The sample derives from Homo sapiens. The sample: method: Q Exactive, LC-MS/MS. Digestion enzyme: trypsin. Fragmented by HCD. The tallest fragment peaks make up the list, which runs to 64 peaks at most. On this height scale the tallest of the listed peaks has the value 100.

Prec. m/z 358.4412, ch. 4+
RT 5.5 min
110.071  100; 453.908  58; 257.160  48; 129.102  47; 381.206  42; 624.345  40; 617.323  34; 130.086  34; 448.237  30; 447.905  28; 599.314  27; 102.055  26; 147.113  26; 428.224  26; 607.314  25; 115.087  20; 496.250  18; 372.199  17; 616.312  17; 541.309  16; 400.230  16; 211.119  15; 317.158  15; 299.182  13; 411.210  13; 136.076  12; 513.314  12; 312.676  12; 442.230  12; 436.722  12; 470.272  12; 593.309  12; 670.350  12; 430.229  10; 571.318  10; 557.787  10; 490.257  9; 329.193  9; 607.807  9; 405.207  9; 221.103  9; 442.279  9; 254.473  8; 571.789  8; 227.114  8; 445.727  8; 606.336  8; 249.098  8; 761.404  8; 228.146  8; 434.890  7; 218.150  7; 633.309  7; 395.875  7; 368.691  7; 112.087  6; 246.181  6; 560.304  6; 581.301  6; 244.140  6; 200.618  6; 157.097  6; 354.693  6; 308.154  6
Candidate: AARELEHSRYAK - 99%
PTMs: none; Molecular formula: C61H99N21O19; Error: -4.8 ppm; Share of listed intensity explained: 55%; Order not shown by the fragments: S8-Y10
Marked peaks: y1 (147.11); y2 (218.15); y5 (624.35); y5^2 (312.68); y6 (761.40); y6^3 (254.47); y7^2 (445.73); y10^3 (430.23); y11^3 (453.91); b3 (299.18); b4 (428.22); b5 (541.31); b6 (670.35); b10^3 (405.21); y1-H2O (129.10); y1-NH3 (130.09); y5-H2O (606.34); y6-H2O^2 (372.20); y7-H2O^2 (436.72); y9-H2O^2 (557.79); a2 (115.09); a4 (400.23); a5 (513.31); internal AR (228.15); internal SR (244.14); internal AREL (470.27); E immonium (102.06); H immonium (110.07); R-NH3 immonium (112.09); Y immonium (136.08)